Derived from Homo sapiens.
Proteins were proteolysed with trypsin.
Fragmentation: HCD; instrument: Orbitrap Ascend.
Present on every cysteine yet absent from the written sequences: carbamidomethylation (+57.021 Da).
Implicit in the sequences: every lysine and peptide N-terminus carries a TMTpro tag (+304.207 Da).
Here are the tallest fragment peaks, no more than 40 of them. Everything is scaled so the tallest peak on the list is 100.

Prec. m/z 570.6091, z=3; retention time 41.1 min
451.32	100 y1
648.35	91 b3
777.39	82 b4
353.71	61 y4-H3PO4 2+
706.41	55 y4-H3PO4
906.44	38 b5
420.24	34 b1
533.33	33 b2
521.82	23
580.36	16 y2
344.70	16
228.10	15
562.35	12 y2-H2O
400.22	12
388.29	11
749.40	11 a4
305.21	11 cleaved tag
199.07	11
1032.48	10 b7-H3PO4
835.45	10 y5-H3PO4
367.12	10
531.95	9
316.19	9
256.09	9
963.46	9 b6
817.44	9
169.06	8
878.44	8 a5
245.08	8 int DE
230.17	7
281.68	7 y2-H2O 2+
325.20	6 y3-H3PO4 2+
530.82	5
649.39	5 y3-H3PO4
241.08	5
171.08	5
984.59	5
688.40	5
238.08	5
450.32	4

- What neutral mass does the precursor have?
  The value is 1708.805 Da, the product of (m/z − 1.00728) and 3.

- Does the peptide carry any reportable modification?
  Yes; phosphorylation on S7.

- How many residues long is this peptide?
  Peptide length = 9 residues.

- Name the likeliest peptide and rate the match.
  DLDEEGS[+79.9663]EK [very strong]

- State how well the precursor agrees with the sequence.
  The calculated m/z equals 570.6091; accordingly, the error equals +0.1 ppm.

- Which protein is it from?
  17S U2 SnRNP complex component HTATSF1 (HTATSF1, O43719), residues 573 to 581.